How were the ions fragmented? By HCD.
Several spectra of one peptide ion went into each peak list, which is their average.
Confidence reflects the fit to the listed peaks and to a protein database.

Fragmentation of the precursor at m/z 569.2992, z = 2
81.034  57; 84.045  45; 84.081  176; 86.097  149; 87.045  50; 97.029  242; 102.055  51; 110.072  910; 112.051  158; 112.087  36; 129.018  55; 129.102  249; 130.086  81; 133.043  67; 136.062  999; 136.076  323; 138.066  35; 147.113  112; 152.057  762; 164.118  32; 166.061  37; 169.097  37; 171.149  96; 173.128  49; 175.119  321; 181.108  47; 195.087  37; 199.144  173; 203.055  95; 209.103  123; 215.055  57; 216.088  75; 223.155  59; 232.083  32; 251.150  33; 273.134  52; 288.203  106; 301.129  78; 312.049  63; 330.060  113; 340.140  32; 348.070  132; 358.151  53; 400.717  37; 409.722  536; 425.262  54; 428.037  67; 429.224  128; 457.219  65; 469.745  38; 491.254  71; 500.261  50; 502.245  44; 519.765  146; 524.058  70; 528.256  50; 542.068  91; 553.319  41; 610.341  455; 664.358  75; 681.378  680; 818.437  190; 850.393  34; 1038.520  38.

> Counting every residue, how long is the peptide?
10 amino acid residues.

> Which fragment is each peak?
m/z 175.12: y(1)
m/z 288.20: y(2)
m/z 425.26: y(3)
m/z 553.32: y(4)
m/z 610.34: y(5)
m/z 681.38: y(6)
m/z 818.44: y(7)
m/z 409.72: y(7)++
m/z 491.25: y(8)++
m/z 1038.52: y(9)
m/z 519.77: y(9)++
m/z 457.22: b(4)
m/z 528.26: b(5)
m/z 850.39: b(8)
m/z 664.36: y(6)-NH3
m/z 129.10: a(2)
m/z 429.22: a(4)
m/z 500.26: a(5)
m/z 181.11: int(HA-CO)
m/z 209.10: int(HA)
m/z 223.16: int(HI-CO)
m/z 251.15: int(HI)
m/z 273.13: int(YH-CO)
m/z 301.13: int(YH)
m/z 358.15: int(GYH)
m/z 84.05: imm. Q-NH3
m/z 86.10: imm. L/I
m/z 110.07: imm. H
m/z 112.09: imm. R-NH3
m/z 136.08: imm. Y

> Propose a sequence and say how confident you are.
VGYHAGQHIR - high, 99%

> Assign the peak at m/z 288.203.
The annotation at m/z 288.203 is y(2), which stands for the last 2 residues (IR), charge 1+.

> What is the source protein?
Glutathione/L-cysteine transport system ATP-binding/permease protein CydD (cydD, P29018), residues 86 to 95.